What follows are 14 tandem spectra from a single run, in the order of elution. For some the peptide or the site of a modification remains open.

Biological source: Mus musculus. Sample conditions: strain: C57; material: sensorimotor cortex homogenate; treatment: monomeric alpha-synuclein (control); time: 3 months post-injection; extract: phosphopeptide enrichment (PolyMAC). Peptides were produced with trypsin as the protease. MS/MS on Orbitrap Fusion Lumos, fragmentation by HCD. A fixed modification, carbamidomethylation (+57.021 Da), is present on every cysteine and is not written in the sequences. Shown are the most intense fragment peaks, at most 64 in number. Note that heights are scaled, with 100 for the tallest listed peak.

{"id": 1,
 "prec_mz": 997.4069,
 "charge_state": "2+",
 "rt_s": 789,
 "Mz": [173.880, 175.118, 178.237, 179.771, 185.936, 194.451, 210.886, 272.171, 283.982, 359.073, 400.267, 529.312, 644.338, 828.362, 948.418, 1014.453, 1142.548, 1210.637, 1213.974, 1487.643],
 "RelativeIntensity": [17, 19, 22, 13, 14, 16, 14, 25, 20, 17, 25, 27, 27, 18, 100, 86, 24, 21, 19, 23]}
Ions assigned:
p-H3PO4^2 948.418
y9-H3PO4 1014.453
y4 529.312
y5 644.338
y3 400.267
y2 272.171
y10-H3PO4 1142.548
y13-H3PO4 1487.643
y1 175.118
Sequences that fit:
- SSSFSEEKGES(+79.97)DDEKPR (prob. 95%)

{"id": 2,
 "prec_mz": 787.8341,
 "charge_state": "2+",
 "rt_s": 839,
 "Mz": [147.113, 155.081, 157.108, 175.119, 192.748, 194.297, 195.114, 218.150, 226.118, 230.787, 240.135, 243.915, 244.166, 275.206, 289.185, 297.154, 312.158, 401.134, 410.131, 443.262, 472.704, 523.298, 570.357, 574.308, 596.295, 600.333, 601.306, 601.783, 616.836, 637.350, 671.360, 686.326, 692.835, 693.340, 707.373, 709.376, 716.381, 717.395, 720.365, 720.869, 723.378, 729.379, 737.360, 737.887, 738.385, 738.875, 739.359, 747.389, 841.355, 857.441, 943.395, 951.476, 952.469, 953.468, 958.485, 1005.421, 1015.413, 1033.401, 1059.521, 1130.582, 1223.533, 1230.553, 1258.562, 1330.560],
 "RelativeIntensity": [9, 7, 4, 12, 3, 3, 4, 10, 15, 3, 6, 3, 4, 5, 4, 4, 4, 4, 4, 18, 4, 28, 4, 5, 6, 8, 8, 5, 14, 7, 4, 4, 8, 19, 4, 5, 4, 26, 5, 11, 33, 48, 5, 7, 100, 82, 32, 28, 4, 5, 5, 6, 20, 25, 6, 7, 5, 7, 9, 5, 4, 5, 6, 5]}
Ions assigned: none made
Sequences that fit: no confident match

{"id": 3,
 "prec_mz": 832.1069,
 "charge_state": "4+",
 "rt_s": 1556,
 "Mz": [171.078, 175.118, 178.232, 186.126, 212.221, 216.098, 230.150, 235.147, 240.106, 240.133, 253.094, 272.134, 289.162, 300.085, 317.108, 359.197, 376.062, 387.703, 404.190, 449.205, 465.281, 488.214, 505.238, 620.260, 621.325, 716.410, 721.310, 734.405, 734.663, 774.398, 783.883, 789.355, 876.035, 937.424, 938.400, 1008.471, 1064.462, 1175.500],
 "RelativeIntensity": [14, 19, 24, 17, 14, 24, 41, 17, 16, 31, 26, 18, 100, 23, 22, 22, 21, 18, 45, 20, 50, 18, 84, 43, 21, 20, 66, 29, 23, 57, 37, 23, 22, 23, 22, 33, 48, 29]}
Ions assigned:
y3 289.162
y5 505.238
y7 721.310
y10 1064.462
y4 404.190
y6 620.260
b2 230.150
b9 1008.471
y11-NH3 1175.500
QS internal 216.098
b8 937.424
SND internal 317.108
b3 359.197
b5 621.325
y1 175.118
y3-NH3 272.134
y5-NH3 488.214
Sequences that fit:
- TKEYVSNDATQS(+79.97)DDEEKLQSQQTDTDGGR (prob. 65%)
- TKEYVSNDAT(+79.97)QSDDEEKLQSQQTDTDGGR (prob. 25%)
The doubt is over which residue is modified.

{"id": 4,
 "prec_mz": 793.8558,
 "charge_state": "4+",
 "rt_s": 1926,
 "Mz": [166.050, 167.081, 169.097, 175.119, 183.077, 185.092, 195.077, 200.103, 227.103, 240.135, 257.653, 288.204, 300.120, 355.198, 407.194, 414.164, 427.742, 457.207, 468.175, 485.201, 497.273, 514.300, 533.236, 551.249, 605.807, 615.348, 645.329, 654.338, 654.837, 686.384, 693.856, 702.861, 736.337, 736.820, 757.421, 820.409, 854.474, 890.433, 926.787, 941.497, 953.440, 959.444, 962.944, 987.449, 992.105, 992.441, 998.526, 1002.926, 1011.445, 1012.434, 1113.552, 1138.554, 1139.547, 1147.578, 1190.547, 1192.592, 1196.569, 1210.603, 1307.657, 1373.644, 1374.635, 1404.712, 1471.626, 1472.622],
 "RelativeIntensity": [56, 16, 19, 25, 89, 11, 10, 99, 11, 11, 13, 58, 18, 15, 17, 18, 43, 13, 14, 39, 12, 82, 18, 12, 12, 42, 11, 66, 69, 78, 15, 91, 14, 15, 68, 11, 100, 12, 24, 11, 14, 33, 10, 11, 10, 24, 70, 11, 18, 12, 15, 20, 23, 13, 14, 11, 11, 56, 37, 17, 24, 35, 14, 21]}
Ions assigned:
y8 854.474
b2 200.103
y14^2 702.861
b2-NH3 183.077
y4 514.300
y6 686.384
y10 998.526
y13^2 13C 654.837
y7 757.421
y13^2 654.338
y2 288.204
y12 1210.603
y8^2 427.742
y5 615.348
PSDNA internal 485.201
y13 1307.657
y14 1404.712
y1 175.119
AP internal 169.097
PSD internal 300.120
PSDN internal 414.164
PPPD internal 407.194
PS-H2O internal 167.081
y14-H2O^2 693.856
y11 1113.552
PEK internal 355.198
y4^2 257.653
y12^2 605.807
y4-NH3 497.273
PPPDGS internal 551.249
y12-H2O 1192.592
PE internal 227.103
y9 941.497
PS internal 185.092
PAA internal 240.135
y13-H2O^2 645.329
Sequences that fit:
- AQPSDNAPEKGNKS(+79.97)PS(+79.97)PPPDGSPAATPEIR (prob. 65%)
- AQPS(+79.97)DNAPEKGNKS(+79.97)PSPPPDGSPAATPEIR (prob. 15%)
- AQPS(+79.97)DNAPEKGNKSPS(+79.97)PPPDGSPAATPEIR (prob. 10%)
The doubt is over which residue is modified.

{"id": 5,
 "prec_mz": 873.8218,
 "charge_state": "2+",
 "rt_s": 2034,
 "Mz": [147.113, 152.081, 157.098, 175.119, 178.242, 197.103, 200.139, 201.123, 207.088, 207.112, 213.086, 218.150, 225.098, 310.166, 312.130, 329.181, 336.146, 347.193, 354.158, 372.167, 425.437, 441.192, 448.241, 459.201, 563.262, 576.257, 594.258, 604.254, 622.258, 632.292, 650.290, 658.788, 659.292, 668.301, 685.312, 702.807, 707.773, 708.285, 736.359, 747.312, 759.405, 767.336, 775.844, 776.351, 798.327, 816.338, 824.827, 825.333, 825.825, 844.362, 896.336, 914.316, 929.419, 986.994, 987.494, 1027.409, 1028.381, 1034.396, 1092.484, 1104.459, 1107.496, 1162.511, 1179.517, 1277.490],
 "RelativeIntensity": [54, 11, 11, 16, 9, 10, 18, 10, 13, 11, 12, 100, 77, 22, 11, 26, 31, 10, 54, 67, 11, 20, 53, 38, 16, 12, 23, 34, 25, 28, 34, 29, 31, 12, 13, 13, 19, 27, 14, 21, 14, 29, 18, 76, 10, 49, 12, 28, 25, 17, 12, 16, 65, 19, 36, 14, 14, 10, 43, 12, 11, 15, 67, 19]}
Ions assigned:
y2 218.150
b3 372.167
b3-H2O 354.158
y1 147.113
y4 448.241
b4 459.201
b5-H2O 604.254
y6-H3PO4 632.292
y3-H2O 329.181
b5 622.258
y7-H3PO4 747.312
b4-H2O 441.192
y11-H3PO4 1277.490
y12-H3PO4^2 707.773
y2-H2O 200.139
y8-H3PO4 914.316
y5 563.262
p-H3PO4^2 824.827
a2 207.112
SHS internal 312.130
y3 347.193
y2-NH3 201.123
Sequences that fit:
- FSHSYLS(+79.97)DS(+79.97)DTEAK (prob. 99%)

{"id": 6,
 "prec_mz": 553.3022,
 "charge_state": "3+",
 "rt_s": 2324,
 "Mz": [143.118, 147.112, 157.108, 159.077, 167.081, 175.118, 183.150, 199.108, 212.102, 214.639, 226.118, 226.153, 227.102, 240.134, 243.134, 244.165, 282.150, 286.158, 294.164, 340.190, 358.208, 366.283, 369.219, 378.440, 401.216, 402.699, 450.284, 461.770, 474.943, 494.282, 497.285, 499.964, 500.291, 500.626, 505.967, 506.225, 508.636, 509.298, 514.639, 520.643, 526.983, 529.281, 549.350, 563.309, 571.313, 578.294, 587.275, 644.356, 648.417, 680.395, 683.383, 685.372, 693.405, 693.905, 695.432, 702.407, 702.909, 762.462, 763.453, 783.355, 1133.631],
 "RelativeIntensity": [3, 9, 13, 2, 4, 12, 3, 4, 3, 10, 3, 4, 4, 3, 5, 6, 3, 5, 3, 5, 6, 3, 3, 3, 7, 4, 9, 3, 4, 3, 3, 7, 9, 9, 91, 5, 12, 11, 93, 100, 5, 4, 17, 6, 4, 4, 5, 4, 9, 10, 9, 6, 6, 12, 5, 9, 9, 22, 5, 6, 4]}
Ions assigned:
p-H3PO4^3 520.643
b7 762.462
b5 549.350
y1-H2O 157.108
y1 175.118
y3^2 214.639
y13-H3PO4^2 13C 702.909
y13-H3PO4^2 702.407
b6 648.417
b4 450.284
b13-H3PO4^2 693.405
y6 783.355
y6-H3PO4 685.372
y4-H3PO4 497.285
Sequences that fit:
- RPPVVVNLSTS(+79.97)PRR (prob. 80%)
- RPPVVVNLS(+79.97)TSPRR (prob. 10%)
- RPPVVVNLST(+79.97)SPRR (prob. 5%)
The doubt is over which residue is modified.

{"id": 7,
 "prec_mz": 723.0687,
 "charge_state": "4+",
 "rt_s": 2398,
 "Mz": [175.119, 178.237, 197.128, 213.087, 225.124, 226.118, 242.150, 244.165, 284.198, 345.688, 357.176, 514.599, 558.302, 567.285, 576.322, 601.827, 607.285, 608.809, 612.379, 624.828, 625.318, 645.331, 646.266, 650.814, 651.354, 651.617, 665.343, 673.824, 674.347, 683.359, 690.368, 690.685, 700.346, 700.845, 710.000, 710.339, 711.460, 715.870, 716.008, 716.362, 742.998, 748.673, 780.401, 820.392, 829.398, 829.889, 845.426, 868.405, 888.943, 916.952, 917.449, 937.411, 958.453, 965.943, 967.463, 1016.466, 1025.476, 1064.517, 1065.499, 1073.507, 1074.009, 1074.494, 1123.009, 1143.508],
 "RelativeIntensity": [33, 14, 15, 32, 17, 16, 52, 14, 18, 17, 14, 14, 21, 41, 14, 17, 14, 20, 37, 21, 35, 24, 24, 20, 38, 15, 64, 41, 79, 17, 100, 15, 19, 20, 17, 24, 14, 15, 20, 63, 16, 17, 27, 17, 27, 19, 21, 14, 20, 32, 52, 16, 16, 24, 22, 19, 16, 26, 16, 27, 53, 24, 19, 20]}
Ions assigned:
y6 690.368
y20-H3PO4^2 13C 1074.009
y17-H3PO4^2 13C 917.449
b2 242.150
y12-H3PO4^2 651.354
y1 175.119
y17-H3PO4^2 916.952
y20-H3PO4^2 1073.507
y14-H3PO4^2 780.401
y14^2 829.398
b6 646.266
y17^2 965.943
y18-H3PO4^2 967.463
y10-H3PO4^2 558.302
y12^2 13C 700.845
y11^2 650.814
y18^2 1016.466
y12^2 700.346
b2-NH3 225.124
y11-H3PO4^2 601.827
y20^3 748.673
y6^2 345.688
y14-H2O^2 820.392
y16^2 937.411
y13-H3PO4^2 715.870
y10^2 607.285
b3 357.176
Sequences that fit:
- LQDSSDPDTGSEEEVSSRLS(+79.97)PPHSPR (prob. 75%)
- LQDSSDPDTGSEEEVSS(+79.97)RLSPPHSPR (prob. 15%)
- LQDSSDPDTGSEEEVS(+79.97)SRLSPPHSPR (prob. 5%)
The doubt is over which residue is modified.

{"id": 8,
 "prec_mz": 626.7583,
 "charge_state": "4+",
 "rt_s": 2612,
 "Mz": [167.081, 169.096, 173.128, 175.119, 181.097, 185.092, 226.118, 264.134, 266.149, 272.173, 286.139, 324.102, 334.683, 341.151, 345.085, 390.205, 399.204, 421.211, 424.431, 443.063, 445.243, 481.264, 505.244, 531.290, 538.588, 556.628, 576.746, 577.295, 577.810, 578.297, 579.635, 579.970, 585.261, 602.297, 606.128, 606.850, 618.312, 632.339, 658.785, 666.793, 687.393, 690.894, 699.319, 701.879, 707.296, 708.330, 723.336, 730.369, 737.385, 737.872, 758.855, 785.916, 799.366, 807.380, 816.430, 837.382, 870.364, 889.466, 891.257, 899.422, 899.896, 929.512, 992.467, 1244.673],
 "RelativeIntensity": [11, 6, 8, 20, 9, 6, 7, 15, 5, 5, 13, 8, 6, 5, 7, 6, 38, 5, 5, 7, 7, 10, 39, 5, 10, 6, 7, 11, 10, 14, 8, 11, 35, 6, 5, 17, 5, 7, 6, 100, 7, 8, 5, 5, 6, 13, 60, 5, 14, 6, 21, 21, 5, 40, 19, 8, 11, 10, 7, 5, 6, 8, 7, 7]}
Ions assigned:
y10^2 666.793
y11^2 723.336
y13^2 807.380
y8^2 505.244
y6^2 399.204
y9^2 585.261
y12^2 758.855
y1 175.119
b3 286.139
y13^3 538.588
YC internal 324.102
b7 891.257
y9-NH3^2 576.746
PALY internal 445.243
y15-NH3^2 899.896
PA internal 169.096
y5^2 334.683
Y(+79.97)CSD internal 606.128
Sequences that fit:
- GDIY(+79.97)CSDPALYCPDEREHAR (prob. 75%)
- GDIYCS(+79.97)DPALYCPDEREHAR (prob. 25%)
The doubt is over which residue is modified.

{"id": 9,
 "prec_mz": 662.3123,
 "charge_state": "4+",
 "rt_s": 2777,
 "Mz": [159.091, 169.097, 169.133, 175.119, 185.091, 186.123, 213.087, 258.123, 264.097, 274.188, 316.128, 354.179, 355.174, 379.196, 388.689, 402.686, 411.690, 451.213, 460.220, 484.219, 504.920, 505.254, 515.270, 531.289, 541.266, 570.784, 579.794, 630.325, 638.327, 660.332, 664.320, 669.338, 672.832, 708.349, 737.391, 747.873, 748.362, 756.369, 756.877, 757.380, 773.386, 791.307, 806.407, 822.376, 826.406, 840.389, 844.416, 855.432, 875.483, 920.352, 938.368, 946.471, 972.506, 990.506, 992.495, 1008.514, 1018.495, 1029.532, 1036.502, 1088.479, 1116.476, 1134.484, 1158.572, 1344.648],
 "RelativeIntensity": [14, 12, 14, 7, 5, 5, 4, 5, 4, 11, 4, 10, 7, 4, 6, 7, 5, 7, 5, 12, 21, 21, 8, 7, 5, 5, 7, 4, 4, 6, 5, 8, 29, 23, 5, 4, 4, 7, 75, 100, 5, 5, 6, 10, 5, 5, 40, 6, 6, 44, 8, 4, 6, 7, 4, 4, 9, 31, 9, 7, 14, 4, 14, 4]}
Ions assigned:
y6 757.380
y13^2 756.877
b8-H2O 920.352
y7 844.416
y9 1029.532
y11^2 672.832
y12^2 708.349
y13^3 13C 505.254
y13^3 504.920
Imm-W 159.091
y10 1158.572
b10-H2O 1116.476
PA internal 169.097
PAWE internal 484.219
y2 274.188
b10-H3PO4 1036.502
b8 938.368
y9^2 515.270
PAWEGK internal 669.338
PAW internal 355.174
y4 531.289
y10^2 579.794
y1 175.119
y5 660.332
y8 972.506
y14^2 806.407
SP internal 185.091
y11-NH3^2 664.320
b8-H3PO4 840.389
GK internal 186.123
AW internal 258.123
y10-H2O^2 570.784
b7-H2O 791.307
y7-H2O 826.406
PTRGEP internal 638.327
y11 1344.648
b10 1134.484
y13-H2O^2 747.873
y6^2 379.196
WE internal 316.128
b2-H2O 213.087
y13-NH3^2 748.362
Sequences that fit:
- ETS(+79.97)PTRGEPVPAWEGKSPEQEVR (prob. 75%)
- ET(+79.97)SPTRGEPVPAWEGKSPEQEVR (prob. 15%)
- ETSPT(+79.97)RGEPVPAWEGKSPEQEVR (prob. 10%)
The doubt is over which residue is modified.

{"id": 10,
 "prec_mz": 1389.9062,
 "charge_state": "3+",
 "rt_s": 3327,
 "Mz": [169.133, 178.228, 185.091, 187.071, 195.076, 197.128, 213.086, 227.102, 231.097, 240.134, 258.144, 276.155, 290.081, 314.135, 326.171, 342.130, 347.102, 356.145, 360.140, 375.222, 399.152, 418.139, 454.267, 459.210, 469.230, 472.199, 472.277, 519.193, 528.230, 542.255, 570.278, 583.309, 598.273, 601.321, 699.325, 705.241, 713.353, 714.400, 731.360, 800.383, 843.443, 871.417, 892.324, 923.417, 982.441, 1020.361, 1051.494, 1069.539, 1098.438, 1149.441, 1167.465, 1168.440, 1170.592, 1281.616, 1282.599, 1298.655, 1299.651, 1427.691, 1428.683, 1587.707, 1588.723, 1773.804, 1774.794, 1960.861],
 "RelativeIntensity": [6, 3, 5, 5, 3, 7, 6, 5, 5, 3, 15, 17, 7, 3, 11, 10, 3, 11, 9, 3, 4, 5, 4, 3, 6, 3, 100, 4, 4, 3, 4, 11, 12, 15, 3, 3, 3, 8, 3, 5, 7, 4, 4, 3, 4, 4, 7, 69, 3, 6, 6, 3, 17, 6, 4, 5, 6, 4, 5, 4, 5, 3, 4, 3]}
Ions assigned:
y4 472.277
y9 1069.539
y2 276.155
y10 1170.592
y2-H2O 258.144
y5 601.321
PEELE internal 598.273
y5-H2O 583.309
PEE internal 356.145
EPV internal 326.171
b3-H2O 342.130
b3 360.140
y6 714.400
y7 843.443
EC internal 290.081
PV internal 197.128
b11-H3PO4 1167.465
y11 13C 1299.651
y11-NH3 1281.616
PV-CO internal 169.133
b2-H2O 213.086
PEEL internal 469.230
y13 13C 1588.723
CEQ internal 418.139
PE internal 227.102
y12 13C 1428.683
b2 231.097
b8-H3PO4 800.383
EG internal 187.071
y11 1298.655
y12 1427.691
y15 13C 1774.794
y4-H2O 454.267
PDEG internal 399.152
y13 1587.707
b9-H3PO4 871.417
b5-H2O 528.230
y3 375.222
b10 1098.438
b7 731.360
y15 1773.804
b4 459.210
b7-H2O 713.353
GEC internal 347.102
Sequences that fit:
- ETEVSKGS(+79.97)AES(+79.97)PDEGITTTEGEGECEQTPEELEPVEK (prob. 65%)
- ETEVS(+79.97)KGSAES(+79.97)PDEGITTTEGEGECEQTPEELEPVEK (prob. 10%)
- ETEVSKGS(+79.97)AESPDEGITTT(+79.97)EGEGECEQTPEELEPVEK (prob. 5%)
- ETEVSKGS(+79.97)AESPDEGIT(+79.97)TTEGEGECEQTPEELEPVEK (prob. 5%)
The doubt is over which residue is modified.

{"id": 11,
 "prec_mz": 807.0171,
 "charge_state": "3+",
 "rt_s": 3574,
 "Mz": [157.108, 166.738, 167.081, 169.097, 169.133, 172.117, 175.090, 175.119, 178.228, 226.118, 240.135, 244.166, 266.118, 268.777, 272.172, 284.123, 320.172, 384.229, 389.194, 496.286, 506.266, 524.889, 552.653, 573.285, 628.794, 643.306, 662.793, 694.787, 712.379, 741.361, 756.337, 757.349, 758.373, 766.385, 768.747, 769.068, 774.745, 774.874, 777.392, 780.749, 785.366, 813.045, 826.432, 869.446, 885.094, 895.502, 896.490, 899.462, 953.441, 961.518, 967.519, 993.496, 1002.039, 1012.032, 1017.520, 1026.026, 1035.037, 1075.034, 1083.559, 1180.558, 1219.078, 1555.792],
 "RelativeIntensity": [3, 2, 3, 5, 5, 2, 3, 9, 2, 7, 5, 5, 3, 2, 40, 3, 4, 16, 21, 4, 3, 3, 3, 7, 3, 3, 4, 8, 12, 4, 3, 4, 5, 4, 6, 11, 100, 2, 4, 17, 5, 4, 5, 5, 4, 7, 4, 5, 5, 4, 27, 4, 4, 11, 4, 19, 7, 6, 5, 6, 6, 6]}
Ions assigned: none made
Sequences that fit: unidentified

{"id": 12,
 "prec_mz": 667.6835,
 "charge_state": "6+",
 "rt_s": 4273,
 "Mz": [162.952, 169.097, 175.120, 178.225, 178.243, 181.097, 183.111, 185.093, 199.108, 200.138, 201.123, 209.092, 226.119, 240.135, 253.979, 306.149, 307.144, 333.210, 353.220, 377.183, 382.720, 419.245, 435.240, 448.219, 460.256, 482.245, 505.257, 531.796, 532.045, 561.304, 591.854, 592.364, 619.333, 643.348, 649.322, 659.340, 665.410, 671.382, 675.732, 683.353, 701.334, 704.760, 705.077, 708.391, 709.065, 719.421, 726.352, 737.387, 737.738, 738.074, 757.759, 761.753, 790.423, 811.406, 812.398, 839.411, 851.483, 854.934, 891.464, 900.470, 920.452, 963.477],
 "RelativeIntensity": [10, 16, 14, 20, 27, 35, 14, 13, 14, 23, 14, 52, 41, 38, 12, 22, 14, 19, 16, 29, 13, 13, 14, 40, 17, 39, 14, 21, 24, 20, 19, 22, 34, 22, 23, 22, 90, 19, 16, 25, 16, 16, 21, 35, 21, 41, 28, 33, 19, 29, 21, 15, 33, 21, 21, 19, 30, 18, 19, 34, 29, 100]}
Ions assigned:
y6 665.410
b2 209.092
y14^2 719.421
b5 448.219
PAA internal 240.135
a2 181.097
y17-NH3^2 851.483
b4 377.183
b3 306.149
b6 561.304
y11^2 591.854
y6^2 333.210
PAAL internal 353.220
y1 175.120
Sequences that fit:
- (-17.03)-QPPAALIKPASS(+79.97)PPSQSAS(+79.97)PVKPPSPGTPALHVPAKPPR (prob. 30%)
- (-17.03)-QPPAALIKPASS(+79.97)PPSQSASPVKPPS(+79.97)PGTPALHVPAKPPR (prob. 15%)
- (-17.03)-QPPAALIKPAS(+79.97)SPPSQSAS(+79.97)PVKPPSPGTPALHVPAKPPR (prob. 5%)
- (-17.03)-QPPAALIKPAS(+79.97)S(+79.97)PPSQSASPVKPPSPGTPALHVPAKPPR (prob. 5%)
The doubt is over which residue is modified.

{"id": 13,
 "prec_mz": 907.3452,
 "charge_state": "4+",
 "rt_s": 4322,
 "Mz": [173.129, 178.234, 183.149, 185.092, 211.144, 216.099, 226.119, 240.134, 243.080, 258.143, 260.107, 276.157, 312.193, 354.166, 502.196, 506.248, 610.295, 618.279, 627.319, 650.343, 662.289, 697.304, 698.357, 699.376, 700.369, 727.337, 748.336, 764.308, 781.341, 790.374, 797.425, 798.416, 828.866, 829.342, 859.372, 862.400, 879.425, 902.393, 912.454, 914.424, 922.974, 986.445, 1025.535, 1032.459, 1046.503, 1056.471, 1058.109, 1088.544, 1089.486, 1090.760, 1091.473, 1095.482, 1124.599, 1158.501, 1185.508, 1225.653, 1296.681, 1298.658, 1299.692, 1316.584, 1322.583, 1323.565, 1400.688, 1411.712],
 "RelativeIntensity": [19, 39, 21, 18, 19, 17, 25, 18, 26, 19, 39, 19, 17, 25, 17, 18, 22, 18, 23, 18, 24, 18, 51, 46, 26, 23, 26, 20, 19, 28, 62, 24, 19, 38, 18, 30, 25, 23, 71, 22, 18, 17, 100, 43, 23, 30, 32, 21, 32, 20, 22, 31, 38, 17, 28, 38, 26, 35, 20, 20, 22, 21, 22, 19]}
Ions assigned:
b2 260.107
y6 829.342
y8 1056.471
y9 1185.508
b2-NH3 243.080
y10 1322.583
y2-H2O 258.143
y2 276.157
y11^2 697.304
y4 506.248
b9-H3PO4 986.445
Sequences that fit:
- MQS(+79.97)IARDSDEGS(+79.97)EEEFFDAHENLYCTEEK (prob. 45%)
- MQSIARDS(+79.97)DEGS(+79.97)EEEFFDAHENLYCTEEK (prob. 35%)
- MQS(+79.97)IARDS(+79.97)DEGSEEEFFDAHENLYCTEEK (prob. 10%)
The doubt is over which residue is modified.

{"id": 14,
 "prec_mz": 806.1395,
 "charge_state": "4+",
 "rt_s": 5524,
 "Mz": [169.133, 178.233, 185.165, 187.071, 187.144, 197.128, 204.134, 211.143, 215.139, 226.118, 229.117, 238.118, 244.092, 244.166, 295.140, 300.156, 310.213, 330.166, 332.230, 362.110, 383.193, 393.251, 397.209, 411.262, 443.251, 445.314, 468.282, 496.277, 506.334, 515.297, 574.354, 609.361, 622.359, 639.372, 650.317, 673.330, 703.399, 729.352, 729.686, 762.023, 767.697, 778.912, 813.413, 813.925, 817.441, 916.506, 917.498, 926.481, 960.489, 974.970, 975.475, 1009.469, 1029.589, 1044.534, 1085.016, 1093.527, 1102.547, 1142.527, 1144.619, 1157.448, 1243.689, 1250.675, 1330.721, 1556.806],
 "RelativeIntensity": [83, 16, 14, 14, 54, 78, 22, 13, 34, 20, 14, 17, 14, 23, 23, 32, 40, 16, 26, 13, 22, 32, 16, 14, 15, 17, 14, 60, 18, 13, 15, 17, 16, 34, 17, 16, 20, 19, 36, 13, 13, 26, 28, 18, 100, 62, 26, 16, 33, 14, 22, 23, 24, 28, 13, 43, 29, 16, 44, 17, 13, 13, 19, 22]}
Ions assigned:
y7 817.441
PV-CO internal 169.133
PV internal 197.128
y8 916.506
b5 496.277
IT-CO internal 187.144
y10 1144.619
y20-H3PO4^2 1093.527
LPV internal 310.213
IT internal 215.139
PVITID internal 639.372
b3 300.156
y15-H3PO4^2 813.413
y3 332.230
y14^2 778.912
y9 1029.589
y18-H3PO4^2 1009.469
y2 204.134
y17^2 13C 975.475
y14 1556.806
PQ internal 226.118
y6 703.399
y12 1330.721
y17^3 650.317
b6 609.361
y4 445.314
y20^2 1142.527
TID internal 330.166
b4 397.209
ITID internal 443.251
y5 574.354
DL internal 229.117
a5 468.282
y17^2 974.970
NE internal 244.092
b2 187.071
PVIT internal 411.262
LP internal 211.143
y11 1243.689
y9^2 515.297
Sequences that fit:
- ADLPVITIDPAS(+79.97)PQS(+79.97)PESVDLVNEELKGK (prob. 99%)